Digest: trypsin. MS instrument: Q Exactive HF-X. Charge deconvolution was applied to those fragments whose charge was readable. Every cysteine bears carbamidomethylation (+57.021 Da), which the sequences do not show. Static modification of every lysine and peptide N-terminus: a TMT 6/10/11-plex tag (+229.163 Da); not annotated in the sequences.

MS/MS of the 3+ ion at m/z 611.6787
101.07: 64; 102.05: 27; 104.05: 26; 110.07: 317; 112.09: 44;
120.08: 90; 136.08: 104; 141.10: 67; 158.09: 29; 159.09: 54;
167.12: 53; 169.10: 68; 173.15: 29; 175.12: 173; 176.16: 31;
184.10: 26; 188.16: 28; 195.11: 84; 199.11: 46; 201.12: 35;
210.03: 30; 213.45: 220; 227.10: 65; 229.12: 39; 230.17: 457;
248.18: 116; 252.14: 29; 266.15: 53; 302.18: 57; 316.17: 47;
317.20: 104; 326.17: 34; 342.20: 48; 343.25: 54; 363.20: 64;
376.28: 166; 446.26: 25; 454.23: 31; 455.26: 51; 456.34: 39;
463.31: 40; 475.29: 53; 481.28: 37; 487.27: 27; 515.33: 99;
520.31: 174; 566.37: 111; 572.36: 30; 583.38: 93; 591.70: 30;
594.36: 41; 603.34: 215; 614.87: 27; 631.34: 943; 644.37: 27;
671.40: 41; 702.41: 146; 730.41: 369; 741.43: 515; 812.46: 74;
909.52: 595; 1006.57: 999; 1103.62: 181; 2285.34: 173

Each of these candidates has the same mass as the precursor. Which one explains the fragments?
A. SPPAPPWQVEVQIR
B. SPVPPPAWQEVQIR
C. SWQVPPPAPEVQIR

C, that is, SWQVPPPAPEVQIR. b and y ion matches: 4 for A, 4 for B and 12 for C.

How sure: near certain
Fragment matches:
ion	m/z
immonium Q	101.07
immonium E	102.05
immonium R-NH3	112.09
internal PA-CO	141.10
y1-NH3	158.09
immonium W	159.09
internal PP-CO	167.12
internal PA	169.10
y1	175.12
internal PP	195.11
internal PE-CO	199.11
internal EV-CO	201.12
internal PE	227.10
internal EV	229.12
whole tag	230.17
internal PPA	266.15
b1	317.20
internal PEV	326.17
internal PPPA	363.20
internal PEVQ	454.23
y8^2	455.26
a2	475.29
y4	515.33
a3	603.34
b3	631.34
y5	644.37
a4	702.41
b4	730.41
y6	741.43
y7	812.46
y8	909.52
y9	1006.57
y10	1103.62